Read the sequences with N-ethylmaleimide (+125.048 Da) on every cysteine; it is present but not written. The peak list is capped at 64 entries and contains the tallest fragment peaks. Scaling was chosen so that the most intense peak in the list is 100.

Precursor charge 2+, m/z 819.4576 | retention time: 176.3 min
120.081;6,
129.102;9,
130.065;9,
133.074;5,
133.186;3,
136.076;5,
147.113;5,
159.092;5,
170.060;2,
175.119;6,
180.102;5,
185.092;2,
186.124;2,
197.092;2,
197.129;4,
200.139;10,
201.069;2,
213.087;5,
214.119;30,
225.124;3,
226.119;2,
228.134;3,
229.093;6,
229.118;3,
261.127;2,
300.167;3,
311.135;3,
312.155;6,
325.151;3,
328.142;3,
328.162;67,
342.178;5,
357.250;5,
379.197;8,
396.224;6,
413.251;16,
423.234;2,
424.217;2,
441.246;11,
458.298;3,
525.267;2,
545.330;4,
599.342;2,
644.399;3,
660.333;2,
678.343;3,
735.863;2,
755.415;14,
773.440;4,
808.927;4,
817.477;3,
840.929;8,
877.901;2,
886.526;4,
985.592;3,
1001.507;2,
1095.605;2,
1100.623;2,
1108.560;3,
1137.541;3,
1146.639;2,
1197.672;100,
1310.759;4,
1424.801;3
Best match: VNNIPDVLEVSTPLK (99%)
Modifications: none
Molecular formula: C73H124N18O24
Calculated monoisotopic mass: 1636.9036 Da
Precursor error: -1.8 ppm
Matched intensity: 72%
Bond coverage: 12 of 14
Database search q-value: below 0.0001
Protein: Short stop, isoform H (shot, A1Z9J3)
Residues: 2259-2273
Protein's organism: Drosophila melanogaster
Fragment matches: 129.10 is y1-H2O, 147.11 is y1, 185.09 is internal PD-CO, 186.12 is a2, 197.09 is b2-NH3, 200.14 is internal NI-CO, 213.09 is internal PD, 214.12 is b2, 228.13 is internal NI, 229.09 is internal NN, 229.12 is internal EV, 300.17 is a3, 311.14 is b3-NH3, 312.16 is internal PDV, 328.16 is b3, 342.18 is internal NNI, 357.25 is y3, 413.25 is a4, 423.23 is b4-H2O, 424.22 is b4-NH3, 441.25 is b4, 458.30 is y4, 545.33 is y5, 599.34 is y11(2+), 644.40 is y6, 773.44 is y7, 886.53 is y8, 985.59 is y9, 1100.62 is y10, 1197.67 is y11, 1310.76 is y12, 1424.80 is y13

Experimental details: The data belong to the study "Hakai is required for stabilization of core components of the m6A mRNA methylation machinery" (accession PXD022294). The sample analysed here came from Drosophila melanogaster. Sample conditions: strain: S2R+; material: cells; genotype: control knockdown (lacZ dsRNA). Digested with trypsin. MS2 spectra: HCD, acquired on Q Exactive Plus.